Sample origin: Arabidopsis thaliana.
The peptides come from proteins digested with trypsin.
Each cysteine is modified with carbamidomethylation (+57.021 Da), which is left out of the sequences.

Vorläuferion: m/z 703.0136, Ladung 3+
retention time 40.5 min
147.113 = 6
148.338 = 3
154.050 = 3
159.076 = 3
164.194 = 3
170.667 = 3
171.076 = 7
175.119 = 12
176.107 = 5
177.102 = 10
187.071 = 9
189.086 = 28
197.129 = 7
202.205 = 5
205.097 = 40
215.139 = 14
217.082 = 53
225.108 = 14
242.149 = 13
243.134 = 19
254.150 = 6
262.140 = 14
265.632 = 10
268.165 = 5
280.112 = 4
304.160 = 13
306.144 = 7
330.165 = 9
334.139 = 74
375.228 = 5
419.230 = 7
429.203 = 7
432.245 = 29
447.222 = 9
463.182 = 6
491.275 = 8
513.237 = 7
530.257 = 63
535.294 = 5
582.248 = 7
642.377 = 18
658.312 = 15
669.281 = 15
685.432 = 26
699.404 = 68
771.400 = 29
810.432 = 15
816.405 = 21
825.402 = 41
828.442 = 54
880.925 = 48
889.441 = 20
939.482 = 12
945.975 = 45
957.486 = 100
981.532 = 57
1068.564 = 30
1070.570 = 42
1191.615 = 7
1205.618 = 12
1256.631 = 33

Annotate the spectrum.
ion	m/z
y1 +R	175.119
y2 +E	304.160
y4 +PE	530.257
y4++	265.632
y5 +Q	658.312
y6 +L	771.400
y8 +PI	981.532
y8++	491.275
y9 +S	1068.564
y10 +H	1205.618
y14++	825.402
y15++ +Q	889.441
y16++ +I	945.975
b2 +SE	217.082
b3 +I	330.165
y4-NH3	513.237
y14-H2O++	816.405
y15-NH3++	880.925
a2	189.086
EI-CO internal	215.139
IQ internal	242.149
EI internal	243.134

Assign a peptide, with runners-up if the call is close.
SEIQSELDHSPILQPEER (prob. 99%)

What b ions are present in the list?
b2 and b3.

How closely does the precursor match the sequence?
Expected m/z 703.0149; deviation -1.9 ppm.